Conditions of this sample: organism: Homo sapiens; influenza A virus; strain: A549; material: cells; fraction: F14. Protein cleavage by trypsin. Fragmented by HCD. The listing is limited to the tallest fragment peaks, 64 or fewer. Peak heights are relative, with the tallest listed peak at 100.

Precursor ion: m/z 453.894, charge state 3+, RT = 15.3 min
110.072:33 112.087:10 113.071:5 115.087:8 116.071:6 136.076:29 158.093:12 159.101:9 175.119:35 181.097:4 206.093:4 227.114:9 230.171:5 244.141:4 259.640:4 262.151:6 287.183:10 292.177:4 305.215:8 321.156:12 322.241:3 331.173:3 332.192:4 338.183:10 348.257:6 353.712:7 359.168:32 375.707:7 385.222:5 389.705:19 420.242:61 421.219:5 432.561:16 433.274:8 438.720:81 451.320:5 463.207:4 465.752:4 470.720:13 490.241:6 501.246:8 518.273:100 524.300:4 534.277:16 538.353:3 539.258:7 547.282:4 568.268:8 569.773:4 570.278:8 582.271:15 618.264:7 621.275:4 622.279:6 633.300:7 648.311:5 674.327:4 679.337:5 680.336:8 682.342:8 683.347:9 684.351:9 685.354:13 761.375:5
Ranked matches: {"(+304.21)-DSRDPM(+15.99)YR": 0.99}
Mods: a TMTpro tag on the N-terminus and oxidation on M6
Elemental formula: C50[13C]7H91N15[15N]2O19S
Theoretical neutral mass: 1358.6573 Da
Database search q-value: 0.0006
Source protein: Nuclear receptor coactivator 5 (NCOA5, Q9HCD5)
Species: Homo sapiens
Precursor neutral mass: 1358.660 Da
Stretches of unproven order: S2-R3, P5-M6
Ion assignments:
112.09  imm R-NH3
136.08  imm Y
158.09  y1-NH3+
175.12  y1+
305.22  tag ion
321.16  y2-NH3+
332.19  b3++
338.18  y2+
359.17  int. SRD
389.71  b4++
420.24  b1+
421.22  y3-CH4SO+
432.56  prec-CH4SO+++
438.72  y7-CH4SO++
470.72  y7++
518.27  y4-CH4SO+
582.27  y4+
633.30  y5-CH4SO+
680.34  prec++
761.38  b4-NH3+